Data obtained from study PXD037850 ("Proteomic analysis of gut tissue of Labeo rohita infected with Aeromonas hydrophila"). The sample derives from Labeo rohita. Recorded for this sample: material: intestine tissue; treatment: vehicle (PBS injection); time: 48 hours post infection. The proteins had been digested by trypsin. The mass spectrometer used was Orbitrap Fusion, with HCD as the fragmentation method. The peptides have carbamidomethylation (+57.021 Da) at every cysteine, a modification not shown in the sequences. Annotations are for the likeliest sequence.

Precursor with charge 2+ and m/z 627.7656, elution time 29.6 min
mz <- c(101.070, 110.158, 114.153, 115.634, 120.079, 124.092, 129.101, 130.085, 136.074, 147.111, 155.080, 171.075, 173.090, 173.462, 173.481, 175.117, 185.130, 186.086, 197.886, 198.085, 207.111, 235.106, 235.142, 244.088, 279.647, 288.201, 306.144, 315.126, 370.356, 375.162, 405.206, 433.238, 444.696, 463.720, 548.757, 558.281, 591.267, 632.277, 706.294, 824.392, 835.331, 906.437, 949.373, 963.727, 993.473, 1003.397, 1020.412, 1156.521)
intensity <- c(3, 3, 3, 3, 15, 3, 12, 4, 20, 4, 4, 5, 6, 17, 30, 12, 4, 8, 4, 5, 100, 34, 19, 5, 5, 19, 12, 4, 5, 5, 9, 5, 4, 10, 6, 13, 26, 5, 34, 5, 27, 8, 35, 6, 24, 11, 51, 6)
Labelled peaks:
175.117,y1
405.206,y3
591.267,y5
706.294,y6
835.331,y7
949.373,y8
1020.412,y9
235.106,b2
306.144,b3
207.111,a2
186.086,AN internal
244.088,NE internal
315.126,ANE internal
120.079,imm F
Leading candidate: SFANEDGETER
ID confidence: almost certain, 99%
Mods: none; Chemical formula: C50H75N15O23; Theoretical neutral mass: 1253.5160 Da; Precursor mass error: +0.5 ppm; Explained intensity: 56%; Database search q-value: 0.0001; Neutral mass: 1253.517 Da